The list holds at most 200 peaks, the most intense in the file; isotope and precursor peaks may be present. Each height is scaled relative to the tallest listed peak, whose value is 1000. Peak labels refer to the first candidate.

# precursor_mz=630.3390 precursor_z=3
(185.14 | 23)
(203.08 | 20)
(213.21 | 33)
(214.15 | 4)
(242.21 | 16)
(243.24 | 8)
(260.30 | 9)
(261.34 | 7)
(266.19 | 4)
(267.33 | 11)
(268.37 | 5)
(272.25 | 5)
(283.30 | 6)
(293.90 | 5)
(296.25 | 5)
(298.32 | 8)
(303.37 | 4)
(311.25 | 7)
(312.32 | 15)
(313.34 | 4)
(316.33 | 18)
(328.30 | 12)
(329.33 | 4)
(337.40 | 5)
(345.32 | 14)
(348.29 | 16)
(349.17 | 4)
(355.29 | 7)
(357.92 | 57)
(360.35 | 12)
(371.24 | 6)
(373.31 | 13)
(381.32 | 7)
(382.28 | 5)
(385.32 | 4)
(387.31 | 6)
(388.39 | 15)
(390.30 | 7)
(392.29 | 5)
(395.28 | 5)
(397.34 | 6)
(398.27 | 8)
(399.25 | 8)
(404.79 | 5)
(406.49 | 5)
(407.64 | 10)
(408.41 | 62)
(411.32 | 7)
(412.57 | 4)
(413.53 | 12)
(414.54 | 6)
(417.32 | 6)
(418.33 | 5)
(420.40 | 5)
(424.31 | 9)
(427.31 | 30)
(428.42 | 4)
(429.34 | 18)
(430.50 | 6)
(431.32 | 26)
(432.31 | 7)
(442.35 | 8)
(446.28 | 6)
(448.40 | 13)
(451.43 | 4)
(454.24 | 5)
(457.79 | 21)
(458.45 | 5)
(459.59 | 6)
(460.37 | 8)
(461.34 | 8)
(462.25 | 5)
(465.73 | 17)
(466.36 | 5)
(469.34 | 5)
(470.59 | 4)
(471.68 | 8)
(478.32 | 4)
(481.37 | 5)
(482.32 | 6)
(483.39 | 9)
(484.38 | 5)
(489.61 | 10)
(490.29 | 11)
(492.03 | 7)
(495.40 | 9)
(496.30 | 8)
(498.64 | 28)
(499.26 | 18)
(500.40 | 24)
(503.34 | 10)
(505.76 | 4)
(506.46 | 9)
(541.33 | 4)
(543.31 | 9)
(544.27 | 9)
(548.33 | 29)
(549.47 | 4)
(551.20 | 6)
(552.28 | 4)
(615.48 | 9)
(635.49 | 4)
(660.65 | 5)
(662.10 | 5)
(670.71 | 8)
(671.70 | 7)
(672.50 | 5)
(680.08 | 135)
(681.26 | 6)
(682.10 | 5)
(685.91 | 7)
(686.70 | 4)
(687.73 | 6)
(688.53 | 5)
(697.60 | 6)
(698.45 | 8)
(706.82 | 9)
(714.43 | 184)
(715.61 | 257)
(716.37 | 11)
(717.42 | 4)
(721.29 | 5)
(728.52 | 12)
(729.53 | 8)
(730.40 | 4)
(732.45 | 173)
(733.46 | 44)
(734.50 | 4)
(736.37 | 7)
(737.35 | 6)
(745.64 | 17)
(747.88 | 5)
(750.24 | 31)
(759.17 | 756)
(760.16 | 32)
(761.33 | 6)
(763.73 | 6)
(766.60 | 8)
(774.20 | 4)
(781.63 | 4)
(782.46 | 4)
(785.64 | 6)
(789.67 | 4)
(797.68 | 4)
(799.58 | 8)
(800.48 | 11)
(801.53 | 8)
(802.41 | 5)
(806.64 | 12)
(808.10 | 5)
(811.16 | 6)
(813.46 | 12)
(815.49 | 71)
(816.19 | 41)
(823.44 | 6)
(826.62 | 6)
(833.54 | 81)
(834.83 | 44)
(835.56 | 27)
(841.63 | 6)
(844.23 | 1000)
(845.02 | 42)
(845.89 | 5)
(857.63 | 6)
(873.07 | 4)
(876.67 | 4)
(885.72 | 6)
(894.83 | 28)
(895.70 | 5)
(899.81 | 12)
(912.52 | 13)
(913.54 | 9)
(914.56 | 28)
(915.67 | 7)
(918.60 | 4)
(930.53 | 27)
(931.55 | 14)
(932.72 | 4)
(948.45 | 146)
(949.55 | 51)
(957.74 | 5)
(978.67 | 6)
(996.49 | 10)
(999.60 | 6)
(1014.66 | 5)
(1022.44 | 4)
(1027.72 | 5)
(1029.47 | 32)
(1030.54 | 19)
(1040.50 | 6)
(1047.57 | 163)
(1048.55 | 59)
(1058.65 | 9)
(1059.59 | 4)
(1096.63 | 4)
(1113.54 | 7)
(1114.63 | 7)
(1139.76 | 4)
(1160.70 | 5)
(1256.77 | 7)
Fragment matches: 185.14 (b2-H2O+); 357.92 (y6++); 431.32 (y3+); 432.31 (y3+ 13C); 457.79 (y8++); 680.08 (y12++); 714.43 (y6+); 715.61 (y13++); 759.17 (y14++); 815.49 (y15++); 844.23 (y16++); 894.83 (y17++); 914.56 (y8+); 915.67 (y8+ 13C)
Candidate sequences: {"TTGLSAETTITVPADQRK": 0.99}
Modified residues: none
Calculated monoisotopic mass: 1887.9902 Da
Precursor error: +2.6 ppm
Share of listed intensity explained: 52%
Cleavages seen: 9 of 17
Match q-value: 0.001
From protein: Protein kinase domain-containing protein (B9G79_03640, A0A1Z3N5I6)
Residues: 629-646
Stretches of unproven order: E7-I10, T11-V12, P13-D15, Q16-K18

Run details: Sample conditions: organism: Bdellovibrio bacteriovorus; material: cells; extract: sucrose gradient top fraction (soluble cytosolic proteins); method: LTQ Orbitrap Velos, CID, 120 min stepped gradient. Protease used: trypsin. The method of fragmentation was CID. The fragment scans are low resolution (about ±0.5 m/z).